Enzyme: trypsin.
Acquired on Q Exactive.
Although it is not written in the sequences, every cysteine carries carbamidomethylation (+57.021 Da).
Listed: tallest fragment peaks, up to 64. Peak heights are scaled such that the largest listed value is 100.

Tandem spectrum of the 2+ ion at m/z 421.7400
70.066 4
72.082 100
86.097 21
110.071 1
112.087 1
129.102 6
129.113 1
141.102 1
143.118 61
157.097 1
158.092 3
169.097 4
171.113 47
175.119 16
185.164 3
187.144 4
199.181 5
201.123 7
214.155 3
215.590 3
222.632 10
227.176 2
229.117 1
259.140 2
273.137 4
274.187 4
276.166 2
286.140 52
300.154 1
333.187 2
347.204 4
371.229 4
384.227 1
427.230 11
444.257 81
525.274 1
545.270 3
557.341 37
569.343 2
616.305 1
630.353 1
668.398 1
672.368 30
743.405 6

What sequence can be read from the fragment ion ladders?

Precursor neutral mass is 841.465 Da (m/z 421.7400, charge state 2+).

y ladder, read from the C-terminal end, beginning with water plus a proton (19.018):
y1 175.119: +156.101 = R
y2 276.166: +101.047 = T
y3 347.204: +71.038 = A
y4 444.257: +97.053 = P
y5 557.341: +113.084 = L/I
y6 672.368: +115.027 = D
y7 743.405: +71.037 = A
Interval from the last y ion to the full peptide (MH+): 99.07 = V

b ions read from the N-terminal end; the starting point is a proton (1.007):
b2 171.113: +170.106 = a gap consistent with A + V, or G + L/I
b3 286.140: +115.027 = D

The peptide that matches is VADLPATR, with a calculated mass of 841.466 Da. Caveat: nothing in these steps tells L from I.

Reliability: 99%
Peak identities: 70.066 is immonium P | 72.082 is immonium V | 86.097 is immonium L/I | 112.087 is immonium R-17 | 129.113 is immonium R | 141.102 is int(PA-28) | 143.118 is a2 | 158.092 is y1-17 | 169.097 is int(PA) | 171.113 is b2 | 175.119 is y1 | 201.123 is int(DL-28) | 222.632 is y4(2+) | 229.117 is int(DL) | 259.140 is y2-17 | 276.166 is y2 | 286.140 is b3 | 300.154 is int(ADL) | 347.204 is y3 | 427.230 is y4-17 | 444.257 is y4 | 557.341 is y5 | 672.368 is y6 | 743.405 is y7